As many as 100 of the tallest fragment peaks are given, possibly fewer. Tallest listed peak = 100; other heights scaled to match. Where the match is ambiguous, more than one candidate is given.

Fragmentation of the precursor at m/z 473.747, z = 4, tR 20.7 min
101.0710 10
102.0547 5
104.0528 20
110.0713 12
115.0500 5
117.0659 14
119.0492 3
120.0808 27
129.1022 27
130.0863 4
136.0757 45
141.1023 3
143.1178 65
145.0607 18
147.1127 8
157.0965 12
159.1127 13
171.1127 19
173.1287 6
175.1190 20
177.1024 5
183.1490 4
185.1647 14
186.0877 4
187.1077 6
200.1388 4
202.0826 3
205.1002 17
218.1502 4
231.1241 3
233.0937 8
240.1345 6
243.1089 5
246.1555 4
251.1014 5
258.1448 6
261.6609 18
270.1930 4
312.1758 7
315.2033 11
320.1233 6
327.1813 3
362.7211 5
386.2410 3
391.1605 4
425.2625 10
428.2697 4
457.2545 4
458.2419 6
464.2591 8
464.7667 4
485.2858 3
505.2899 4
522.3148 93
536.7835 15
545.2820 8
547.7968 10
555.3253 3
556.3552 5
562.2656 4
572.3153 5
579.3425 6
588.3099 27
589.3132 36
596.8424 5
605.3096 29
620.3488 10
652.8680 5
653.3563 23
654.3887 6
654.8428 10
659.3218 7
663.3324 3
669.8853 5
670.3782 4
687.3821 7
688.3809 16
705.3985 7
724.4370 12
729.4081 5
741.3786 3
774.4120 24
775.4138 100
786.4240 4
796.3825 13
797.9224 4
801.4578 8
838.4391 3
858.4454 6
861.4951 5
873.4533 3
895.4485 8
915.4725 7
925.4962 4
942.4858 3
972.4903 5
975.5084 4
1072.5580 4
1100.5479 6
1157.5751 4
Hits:
1. YDGFAVSYKHPAAVAPAK - very strong
Explained intensity: 18%; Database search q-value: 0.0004; From protein: Tetratricopeptide repeat protein (Amuc_0543, B2UP11); Location: 310-327; Precursor neutral mass: 1890.959 Da; Order not shown by the fragments: Y1-F4, S7-K9, P11-A12, A13-V14
Ions assigned: 110.0713 (imm H), 120.0808 (imm F), 129.1022 (y1-H2O), 130.0863 (y1-NH3), 136.0757 (imm Y), 147.1127 (y1), 200.1388 (y2-H2O), 218.1502 (y2), 251.1014 (a2), 315.2033 (y3), 362.7211 (y8^2+), 386.2410 (y4), 556.3552 (y6), 620.3488 (y12^2+), 669.8853 (y13^2+), 705.3985 (y14^2+), 724.4370 (y8), 861.4951 (y9)
Apparently also in the isolation window: GISVDNIAR (2+), giving 171.1127 (b2), 175.1190 (y1), 246.1555 (y2), 258.1448 (b3), 588.3099 (y5), 687.3821 (y6), 774.4120 (y7)

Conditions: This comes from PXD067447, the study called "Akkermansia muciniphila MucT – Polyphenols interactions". Taxon: Akkermansia muciniphila ATCC BAA-835. Sample conditions: strain: MucT (ATCC BAA-835); material: cells; medium: basal medium; treatment: vehicle control; time: 12 h. Digested with trypsin. The mass spectrometer used was Orbitrap Exploris 480, with HCD as the fragmentation method.